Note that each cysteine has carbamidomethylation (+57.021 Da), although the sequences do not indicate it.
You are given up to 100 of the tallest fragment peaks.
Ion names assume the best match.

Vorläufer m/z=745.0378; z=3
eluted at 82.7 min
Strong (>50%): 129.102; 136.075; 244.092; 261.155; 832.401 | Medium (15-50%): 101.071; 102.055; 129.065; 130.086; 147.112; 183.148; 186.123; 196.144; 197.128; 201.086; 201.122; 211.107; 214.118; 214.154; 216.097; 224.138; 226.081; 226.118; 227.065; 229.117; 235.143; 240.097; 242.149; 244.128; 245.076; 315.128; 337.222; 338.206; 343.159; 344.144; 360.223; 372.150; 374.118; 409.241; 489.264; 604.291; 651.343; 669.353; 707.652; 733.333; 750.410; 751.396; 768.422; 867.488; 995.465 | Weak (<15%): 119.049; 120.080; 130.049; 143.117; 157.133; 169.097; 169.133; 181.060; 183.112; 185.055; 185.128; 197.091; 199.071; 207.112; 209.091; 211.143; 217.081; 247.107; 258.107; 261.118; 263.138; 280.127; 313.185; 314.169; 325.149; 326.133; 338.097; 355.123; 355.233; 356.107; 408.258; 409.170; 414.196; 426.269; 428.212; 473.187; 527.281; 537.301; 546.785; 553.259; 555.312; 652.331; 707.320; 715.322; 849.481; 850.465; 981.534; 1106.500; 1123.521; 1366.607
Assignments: 136.075 Y immonium; 261.155 y2; 832.401 y7; 129.102 y1-H2O; 244.092 int(EN); 733.333 y6; 995.465 y8; 214.154 a2; 768.422 b7; 751.396 b7-NH3; 338.206 b3-NH3; 226.081 int(EN-H2O); 102.055 E immonium; 147.112 y1; 214.118 int(NV); 242.149 b2; 245.076 int(ED); 235.143 int(YV-CO); 669.353 b6; 651.343 b6-H2O; 604.291 y5; 372.150 int(NEQ); 344.144 int(VED); 227.065 int(ED-H2O); 315.128 int(AEN); 201.086 int(AE); 101.071 a1; 750.410 b7-H2O; 130.086 y1-NH3; 229.117 int(VE); 216.097 int(EN-CO); 186.123 int(NV-CO); 374.118 int(EDE); 224.138 b2-H2O; 240.097 int(EQ-H2O); 244.128 y2-NH3; 409.241 b4-NH3; 211.107 int(VE-H2O); 343.159 int(ENV); 489.264 y4; 201.122 int(VE-CO); 867.488 b8; 337.222 b3-H2O; 360.223 y3; 1123.521 y9; 355.233 b3; 1366.607 y11; 185.128 int(LA); 652.331 b6-NH3; 414.196 int(AENV); 263.138 int(YV); 473.187 int(VEDE); 850.465 b8-NH3; 157.133 int(LA-CO); 325.149 int(ENV-H2O); 314.169 int(LAE); 426.269 b4; 258.107 int(EQ); 217.081 int(ED-CO); 1106.500 y9-NH3; 537.301 b5-H2O; 326.133 int(VED-H2O); 313.185 int(NVV); 555.312 b5; 715.322 y6-H2O; 428.212 int(LAEN); 553.259 y9-H2O++; 356.107 int(EDE-H2O); 408.258 b4-H2O; 849.481 b8-H2O; 981.534 b9
Putative peptide: QILAENVVNEQYVEDEVNK
P(correct): 99%
Close rivals: none
Formula: C96H153N25O36
Calculated monoisotopic mass: 2232.0910 Da
Mass error: +0.3 ppm
Explained intensity: 81%
Bonds covered: 17 of 18
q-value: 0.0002
Measured neutral mass: 2232.092 Da
Order not fixed by the main ion series: Q1-I2

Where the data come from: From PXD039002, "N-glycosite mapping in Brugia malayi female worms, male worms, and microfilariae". This sample is of Brugia malayi origin. Sample conditions: material: microfilariae; time: microfilariae; treatment: PNGase F deglycosylation in 18O water; extract: total tryptic peptides (no enrichment). Enzyme: trypsin. Instrument = Q Exactive; fragmentation = HCD.